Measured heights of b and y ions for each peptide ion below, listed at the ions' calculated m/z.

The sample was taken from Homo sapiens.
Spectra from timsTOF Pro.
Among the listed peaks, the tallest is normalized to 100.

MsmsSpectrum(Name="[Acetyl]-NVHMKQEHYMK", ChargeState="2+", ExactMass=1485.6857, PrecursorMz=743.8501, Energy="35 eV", mz=[393.188,652.324,707.318,780.382,835.377,909.425,963.472], I=[64.21,69.92,72.36,54.49,60.16,100.00,77.25], label=["b3","b5","y5","b6","y6","b7","y7"])

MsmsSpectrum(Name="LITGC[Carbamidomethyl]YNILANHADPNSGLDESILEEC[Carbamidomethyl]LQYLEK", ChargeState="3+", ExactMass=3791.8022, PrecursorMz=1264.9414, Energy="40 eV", mz=[389.239,552.303,953.476,1119.036,1135.031,1178.547,1324.645], I=[86.96,100.00,68.46,53.27,95.65,35.86,71.73], label=["y3","y4","y7","y19(2+)","b21(2+)","b22(2+)","y10"])

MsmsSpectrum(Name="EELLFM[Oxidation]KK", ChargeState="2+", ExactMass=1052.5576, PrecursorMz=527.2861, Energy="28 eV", mz=[259.092,275.208,372.177,422.243,485.261,569.312,682.396,795.480,924.522], I=[76.86,56.88,88.13,100.00,60.01,67.48,58.74,71.88,70.61], label=["b2","y2","b3","y3","b4","y4","y5","y6","y7"])

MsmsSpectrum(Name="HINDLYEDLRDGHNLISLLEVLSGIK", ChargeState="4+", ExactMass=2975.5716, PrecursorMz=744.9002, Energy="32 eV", mz=[616.403,745.445,789.868,858.529,1058.646], I=[38.75,88.28,100.00,52.25,63.09], label=["y6","y7","b13(2+)","y8","y10"])

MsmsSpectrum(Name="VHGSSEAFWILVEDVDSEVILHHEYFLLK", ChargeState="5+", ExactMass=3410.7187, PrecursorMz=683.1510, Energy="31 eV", mz=[468.220,668.300,706.408,815.368,871.959,949.514,979.007,1001.448,1114.532], I=[57.13,100.00,77.78,50.78,83.35,86.52,40.48,74.61,38.89], label=["b5","b7","y11(2+)","b8","y14(2+)","y7","y16(2+)","b9","b10"])

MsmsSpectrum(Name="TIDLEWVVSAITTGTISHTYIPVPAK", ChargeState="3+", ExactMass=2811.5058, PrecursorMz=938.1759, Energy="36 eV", mz=[315.203,793.433,849.975,857.440,885.493,978.544,1028.078], I=[100.00,22.14,15.71,51.42,36.43,94.29,60.69], label=["y3","y15(2+)","y16(2+)","b7","y17(2+)","y19(2+)","y20(2+)"])